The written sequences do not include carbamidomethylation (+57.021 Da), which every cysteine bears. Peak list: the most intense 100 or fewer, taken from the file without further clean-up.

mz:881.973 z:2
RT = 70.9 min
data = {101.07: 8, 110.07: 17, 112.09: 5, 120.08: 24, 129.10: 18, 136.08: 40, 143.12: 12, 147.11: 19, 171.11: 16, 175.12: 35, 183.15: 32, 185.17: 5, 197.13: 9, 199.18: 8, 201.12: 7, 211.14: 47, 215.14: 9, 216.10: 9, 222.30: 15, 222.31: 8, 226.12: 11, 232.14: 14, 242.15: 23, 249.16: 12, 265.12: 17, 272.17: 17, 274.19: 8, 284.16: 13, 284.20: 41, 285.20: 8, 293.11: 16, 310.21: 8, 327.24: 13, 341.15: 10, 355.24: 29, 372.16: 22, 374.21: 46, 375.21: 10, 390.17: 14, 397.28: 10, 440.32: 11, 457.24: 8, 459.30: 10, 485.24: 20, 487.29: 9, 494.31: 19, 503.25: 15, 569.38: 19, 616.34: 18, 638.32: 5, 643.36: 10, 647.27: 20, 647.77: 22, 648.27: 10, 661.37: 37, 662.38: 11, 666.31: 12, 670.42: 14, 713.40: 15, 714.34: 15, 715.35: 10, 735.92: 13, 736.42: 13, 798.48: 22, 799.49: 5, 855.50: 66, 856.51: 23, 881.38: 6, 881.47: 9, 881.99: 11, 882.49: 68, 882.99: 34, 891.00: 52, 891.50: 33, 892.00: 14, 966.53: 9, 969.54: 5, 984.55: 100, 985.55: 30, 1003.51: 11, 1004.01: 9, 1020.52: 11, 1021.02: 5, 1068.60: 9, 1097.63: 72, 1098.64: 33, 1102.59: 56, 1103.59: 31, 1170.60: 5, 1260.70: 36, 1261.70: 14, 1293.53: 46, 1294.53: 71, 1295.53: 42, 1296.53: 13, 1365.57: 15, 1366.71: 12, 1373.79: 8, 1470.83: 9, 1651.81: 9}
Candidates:
  EYPLYIEGGATPVVVR: very high, 99%
Modified residues: none | Theoretical neutral mass: 1761.9301 Da | Matched intensity: 38% | Backbone bonds with an ion: 11 of 15 | Protein's organism: Homo sapiens | Residues whose order the peaks leave open: E1-Y2, G9-A10, P12-V14
Fragment matches: 112.09 Imm-R-NH3; 136.08 Imm-Y; 175.12 y1; 265.12 a2; 274.19 y2; 293.11 b2; 372.16 b3-H2O; 374.21 int. YPL; 375.21 int. YPL+i; 390.17 b3; 485.24 b4-H2O; 487.29 int. PLYI; 503.25 b4; 569.38 y5; 616.34 int. PLYIE; 638.32 a5; 666.31 b5; 670.42 y6; 735.92 y14(2+); 736.42 y14(2+)+i; 798.48 y8; 799.49 y8+i; 855.50 y9; 856.51 y9+i; 966.53 y10-H2O; 984.55 y10; 985.55 y10+i; 1097.63 y11; 1098.64 y11+i; 1260.70 y12; 1261.70 y12+i; 1373.79 y13; 1470.83 y14

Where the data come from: The sample comes from Homo sapiens. Conditions of this sample: material: kidney tissue; method: LC-MS/MS, Q Exactive HF. Digest: trypsin. Method used for fragmentation: HCD.